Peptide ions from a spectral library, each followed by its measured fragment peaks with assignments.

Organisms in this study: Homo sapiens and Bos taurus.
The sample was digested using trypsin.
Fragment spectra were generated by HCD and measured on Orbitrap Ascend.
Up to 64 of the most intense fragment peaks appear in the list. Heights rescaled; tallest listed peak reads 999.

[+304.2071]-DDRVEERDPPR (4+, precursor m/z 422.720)
158.091|41 y(1)-NH3
175.117|472 y(1)
175.153|49
201.331|23
212.102|40
230.167|37
255.101|39
272.168|114 y(2)
305.214|57 intact tag
320.675|51 y(5)²⁺
322.230|40
323.224|140
335.679|26
346.187|39 b(3)²⁺
348.253|36
351.212|96 y(3)-H2O
352.197|57 y(3)-NH3
357.210|75
369.221|999 y(3)
385.201|393 y(6)²⁺
393.194|191
393.704|84
395.883|29
401.174|142 int ERD
402.197|106
408.207|39
414.714|114
416.228|42
416.555|84
417.536|78
417.876|64
420.236|843 b(1)
440.552|432 b(8)³⁺
440.879|207
441.230|47
449.718|47 y(7)²⁺
450.709|456
460.241|86 b(5)²⁺
472.255|45
499.258|37 y(8)²⁺
499.749|47
500.242|111 int DRVE
505.913|92
511.591|281
511.910|236
521.253|48
525.254|58
530.212|43
535.273|64 b(2)
546.780|47
547.774|38
555.311|46
557.297|40
582.762|181
597.278|50
629.280|92
689.350|37
764.354|44
893.392|49
How sure: 99%

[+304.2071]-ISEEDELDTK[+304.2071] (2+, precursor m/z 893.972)
173.149|35
181.320|55
181.429|31
193.314|23
230.169|157
232.143|22
305.213|88 intact tag
390.294|60 a(1)
418.293|150 b(1)
451.312|76 y(1)
505.342|28
552.360|231 y(2)
634.386|40 b(3)
667.402|64 y(3)
763.416|35 b(4)
780.470|64 y(4)
865.471|26
870.954|24
871.973|31
872.463|25
876.516|31
878.456|116 b(5)
884.529|37
884.974|131 p-H2O²⁺
909.514|77 y(5)
910.496|30
1007.487|87 b(6)
1024.537|40 y(6)
1120.555|60 b(7)
1153.528|42
1235.595|197 b(8)
1236.573|67
1282.672|25
1369.659|127 y(9)
1370.587|48
1556.833|30
1557.810|83
1558.785|35
1613.791|93
1614.856|86
1629.900|31
1630.809|198
1631.832|999
1660.864|39
How sure: 99%